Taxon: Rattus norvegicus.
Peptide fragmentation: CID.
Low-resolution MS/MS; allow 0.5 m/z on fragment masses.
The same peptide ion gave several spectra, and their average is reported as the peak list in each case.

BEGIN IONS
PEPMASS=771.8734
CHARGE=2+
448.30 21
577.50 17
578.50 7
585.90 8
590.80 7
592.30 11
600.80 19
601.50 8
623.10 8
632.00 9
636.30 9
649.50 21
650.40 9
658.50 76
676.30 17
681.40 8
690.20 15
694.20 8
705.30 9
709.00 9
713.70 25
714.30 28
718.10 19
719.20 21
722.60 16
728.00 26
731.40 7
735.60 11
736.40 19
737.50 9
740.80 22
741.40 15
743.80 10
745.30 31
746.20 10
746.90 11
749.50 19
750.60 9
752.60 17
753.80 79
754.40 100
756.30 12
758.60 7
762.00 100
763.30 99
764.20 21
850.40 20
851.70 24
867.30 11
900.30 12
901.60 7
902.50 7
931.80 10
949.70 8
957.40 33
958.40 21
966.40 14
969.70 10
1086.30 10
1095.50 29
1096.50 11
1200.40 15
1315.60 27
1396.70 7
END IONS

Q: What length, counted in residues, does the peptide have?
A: 14 residues in total.

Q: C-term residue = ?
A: Lysine (K)

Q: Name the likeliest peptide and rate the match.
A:
1. VQDNEGHSVETTVK	99%

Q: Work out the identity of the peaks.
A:
  658.50 y12(2+)
  957.40 y9
  1095.50 b10
  1315.60 y12
  448.30 y4
  958.40 y9 13C
  850.40 b8-NH3
  600.80 y11(2+)
  676.30 y6
  722.60 y13(2+)
  966.40 b9
  1096.50 b10 13C
  867.30 b8
  1396.70 b13

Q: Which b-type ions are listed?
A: b8, b9, b10 and b13.

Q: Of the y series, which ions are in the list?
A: y4, y6, y9, y11, y12 and y13.

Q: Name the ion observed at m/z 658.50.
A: It is y12(2+) at m/z 658.50: the last 12 residues (DNEGHSVETTVK), charge 2+.